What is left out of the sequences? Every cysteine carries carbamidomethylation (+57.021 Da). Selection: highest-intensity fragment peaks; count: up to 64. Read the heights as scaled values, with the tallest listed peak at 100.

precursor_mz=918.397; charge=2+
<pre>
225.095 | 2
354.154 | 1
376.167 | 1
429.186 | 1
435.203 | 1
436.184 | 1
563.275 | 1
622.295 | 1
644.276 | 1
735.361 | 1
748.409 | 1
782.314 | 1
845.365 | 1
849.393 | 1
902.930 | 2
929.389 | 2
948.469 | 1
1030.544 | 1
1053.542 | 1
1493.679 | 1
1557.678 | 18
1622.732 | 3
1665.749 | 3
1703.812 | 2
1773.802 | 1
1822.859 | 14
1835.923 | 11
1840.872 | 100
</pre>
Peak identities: 436.184 y3, 622.295 y5, 782.314 y6, 929.389 y7, 1557.678 y13, 376.167 b3, 1493.679 y13-CH4SO
Top hit: FMPVEGM[Oxidation]VFCSVECK
Probability: 90%
Not ruled out: none
Modified residues: oxidation on M7 | Chemical formula: C79H122N18O24S4 | Monoisotopic mass: 1834.7762 Da | Intensity explained: 15% | Backbone bonds with an ion: 6 of 14 | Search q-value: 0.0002 | Protein: Testin (TES, Q9UGI8) | Location: 403-417 | Species: Homo sapiens | Measured neutral mass: 1834.779 Da | Residues the ladder does not order: F1-M2, V4-V8, S11-V12, E13-K15

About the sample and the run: The specimen is from Homo sapiens. Digestion: trypsin. The mass spectrometer used for acquisition was timsTOF Pro. The software merged each recognised isotope cluster into one peak at charge 1.